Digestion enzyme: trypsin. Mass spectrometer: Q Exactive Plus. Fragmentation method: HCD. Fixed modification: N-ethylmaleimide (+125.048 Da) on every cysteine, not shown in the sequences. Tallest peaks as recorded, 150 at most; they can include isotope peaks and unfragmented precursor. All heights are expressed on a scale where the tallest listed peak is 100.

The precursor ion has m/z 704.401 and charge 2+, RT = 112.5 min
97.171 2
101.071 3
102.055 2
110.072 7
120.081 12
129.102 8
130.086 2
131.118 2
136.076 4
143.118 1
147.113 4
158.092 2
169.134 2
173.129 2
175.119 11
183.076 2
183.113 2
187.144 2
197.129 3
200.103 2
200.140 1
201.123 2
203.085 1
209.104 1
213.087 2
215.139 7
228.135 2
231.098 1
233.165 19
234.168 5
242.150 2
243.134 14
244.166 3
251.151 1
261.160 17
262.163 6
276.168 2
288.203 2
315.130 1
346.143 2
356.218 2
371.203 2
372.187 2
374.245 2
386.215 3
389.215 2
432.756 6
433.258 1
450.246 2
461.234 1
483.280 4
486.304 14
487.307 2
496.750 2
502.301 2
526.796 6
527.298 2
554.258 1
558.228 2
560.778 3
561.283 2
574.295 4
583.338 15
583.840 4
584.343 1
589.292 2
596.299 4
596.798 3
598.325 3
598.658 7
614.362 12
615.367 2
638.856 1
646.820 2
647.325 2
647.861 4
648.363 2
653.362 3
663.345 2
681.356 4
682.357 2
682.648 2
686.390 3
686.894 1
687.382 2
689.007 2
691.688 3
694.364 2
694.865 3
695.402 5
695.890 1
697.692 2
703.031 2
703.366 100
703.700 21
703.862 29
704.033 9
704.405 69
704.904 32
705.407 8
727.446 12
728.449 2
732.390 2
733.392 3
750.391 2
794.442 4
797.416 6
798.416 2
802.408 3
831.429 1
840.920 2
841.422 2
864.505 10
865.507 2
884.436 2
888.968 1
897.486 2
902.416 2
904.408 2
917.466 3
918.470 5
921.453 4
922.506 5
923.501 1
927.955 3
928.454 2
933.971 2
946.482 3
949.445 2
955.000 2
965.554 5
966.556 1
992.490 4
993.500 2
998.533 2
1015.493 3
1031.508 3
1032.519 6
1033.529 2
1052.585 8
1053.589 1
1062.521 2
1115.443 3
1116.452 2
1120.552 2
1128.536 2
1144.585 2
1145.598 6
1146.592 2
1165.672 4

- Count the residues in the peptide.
  12 amino acid residues.

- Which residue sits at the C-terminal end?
  That is arginine (R).

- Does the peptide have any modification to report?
  No, nothing to report.

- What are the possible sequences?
  LELSTHIQPITR (firm)

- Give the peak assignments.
  Imm-Q 101.071, Imm-E 102.055, Imm-H 110.072, y1-17 158.092, y1 175.119, a2 215.139, b2 243.134, y2 276.168, b3 356.218, y7^2+ 432.756, y7^2+ isotope 433.258, y8^2+ 483.280, y4 486.304, y4 isotope 487.307, y9^2+ 526.796, y9^2+ isotope 527.298, y10^2+ 583.338, y10^2+ isotope 583.840, y10^2+ 2nd isotope 584.343, y5 614.362, y5 isotope 615.367, y11-18^2+ 638.856, y11^2+ 647.861, y11^2+ isotope 648.363, a6 653.362, b6-18 663.345, b6 681.356, b6 isotope 682.357, precursor-18^2+ 695.402, precursor-17^2+ 695.890, precursor^2+ 704.405, precursor^2+ isotope 704.904, precursor^2+ 2nd isotope 705.407, y6 727.446, y6 isotope 728.449, b7 794.442, y7 864.505, y7 isotope 865.507, b8 922.506, b8 isotope 923.501, y8 965.554, y8 isotope 966.556, y9 1052.585, y9 isotope 1053.589, y10 1165.672